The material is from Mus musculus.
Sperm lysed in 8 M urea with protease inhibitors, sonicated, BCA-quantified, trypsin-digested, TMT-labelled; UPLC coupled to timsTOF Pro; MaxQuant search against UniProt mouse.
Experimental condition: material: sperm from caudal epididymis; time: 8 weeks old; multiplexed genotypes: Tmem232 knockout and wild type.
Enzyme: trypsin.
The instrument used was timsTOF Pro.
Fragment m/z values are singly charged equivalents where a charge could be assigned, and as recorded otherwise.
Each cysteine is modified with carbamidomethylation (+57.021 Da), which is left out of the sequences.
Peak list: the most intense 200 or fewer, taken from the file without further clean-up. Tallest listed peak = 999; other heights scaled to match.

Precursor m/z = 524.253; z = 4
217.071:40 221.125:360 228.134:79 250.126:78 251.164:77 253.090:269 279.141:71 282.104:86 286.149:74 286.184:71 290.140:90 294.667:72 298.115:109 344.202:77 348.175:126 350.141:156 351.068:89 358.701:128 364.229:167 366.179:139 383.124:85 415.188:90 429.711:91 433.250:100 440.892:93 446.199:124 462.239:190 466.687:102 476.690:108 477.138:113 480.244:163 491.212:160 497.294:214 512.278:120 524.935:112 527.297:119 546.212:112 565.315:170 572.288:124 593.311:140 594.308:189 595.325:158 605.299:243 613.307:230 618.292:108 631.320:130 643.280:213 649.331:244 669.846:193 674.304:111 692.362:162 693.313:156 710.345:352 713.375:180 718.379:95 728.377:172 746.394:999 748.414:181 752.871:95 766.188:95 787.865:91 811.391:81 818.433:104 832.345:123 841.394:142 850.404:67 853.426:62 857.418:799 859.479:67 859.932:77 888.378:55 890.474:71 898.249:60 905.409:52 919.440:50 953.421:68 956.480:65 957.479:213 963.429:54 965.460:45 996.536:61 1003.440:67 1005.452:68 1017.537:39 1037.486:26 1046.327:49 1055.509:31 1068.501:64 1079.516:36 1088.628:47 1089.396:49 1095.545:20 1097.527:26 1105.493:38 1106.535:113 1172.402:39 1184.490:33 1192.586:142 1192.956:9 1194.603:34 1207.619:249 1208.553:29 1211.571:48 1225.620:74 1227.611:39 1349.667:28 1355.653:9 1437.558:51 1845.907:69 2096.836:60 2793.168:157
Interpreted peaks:
y4	512.278
y5 +H	649.331
y6 +P	746.394
y7 +L	859.479
y8 +H	996.536
y10 +ND	1225.620
y10++	613.307
y11++ +L	669.846
y15	1845.907
y5-H2O	631.320
y6-H2O	728.377
y10-H2O	1207.619
y14-NH3++	850.404
b16-H2O++	965.460
a2	221.125
DHL internal	366.179
Rank 1: TFENTYLNDHLPHDIHK - 99%
Mods: none
Formula: C94H136N26O29
Monoisotopic mass: 2092.9967 Da
Bond coverage: 8 of 16
From protein: Izumo sperm-egg fusion protein 1 (Izumo1, Q9D9J7)
Position in protein: 35-51
Protein's organism: Mus musculus
Order taken from the database: T1-F2, E3-Y6, N8-D9, D14-K17